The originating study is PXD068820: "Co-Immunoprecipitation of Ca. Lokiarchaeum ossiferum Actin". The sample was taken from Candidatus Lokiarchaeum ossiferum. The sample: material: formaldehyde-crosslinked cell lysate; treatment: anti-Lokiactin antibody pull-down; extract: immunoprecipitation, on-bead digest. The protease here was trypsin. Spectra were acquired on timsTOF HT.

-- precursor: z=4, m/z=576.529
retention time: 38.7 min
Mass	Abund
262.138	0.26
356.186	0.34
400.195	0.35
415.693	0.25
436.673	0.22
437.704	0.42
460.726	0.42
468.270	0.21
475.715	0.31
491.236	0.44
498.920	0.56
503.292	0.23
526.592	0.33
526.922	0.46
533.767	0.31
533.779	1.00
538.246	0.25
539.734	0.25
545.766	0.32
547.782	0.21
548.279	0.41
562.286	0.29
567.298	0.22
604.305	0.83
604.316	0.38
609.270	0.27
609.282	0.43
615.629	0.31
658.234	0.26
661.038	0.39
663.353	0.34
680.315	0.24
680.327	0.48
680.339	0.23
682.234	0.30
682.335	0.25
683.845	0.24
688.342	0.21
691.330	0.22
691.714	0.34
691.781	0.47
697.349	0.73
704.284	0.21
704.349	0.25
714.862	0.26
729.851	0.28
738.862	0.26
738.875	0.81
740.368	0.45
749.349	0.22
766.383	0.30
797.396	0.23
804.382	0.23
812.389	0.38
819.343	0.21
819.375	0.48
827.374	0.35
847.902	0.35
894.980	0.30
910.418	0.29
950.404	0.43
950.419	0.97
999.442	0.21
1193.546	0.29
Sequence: RQFEEHPGILEGTEAADFEK - very likely, 90%
Molecular formula: C101H151N27O35
Intensity explained: 29%
Bond coverage: 9 of 19
Order not shown by the fragments: R1-H6, P7-G8, E11-G12, D17-K20
Ions assigned: [(697.349, "b12(2+)"), (498.920, "b13(3+)"), (680.327, "y6"), (491.236, "b8(2+)"), (609.282, "y5"), (950.404, "y9-17"), (812.389, "b14(2+)"), (604.316, "b10(2+)"), (827.374, "b6"), (847.902, "b15(2+)"), (475.715, "y9-17(2+)"), (910.418, "y8"), (729.851, "y14-18(2+)"), (738.862, "y14(2+)"), (538.246, "y4"), (539.734, "y10-18(2+)"), (547.782, "b9(2+)"), (688.342, "b12-18(2+)")]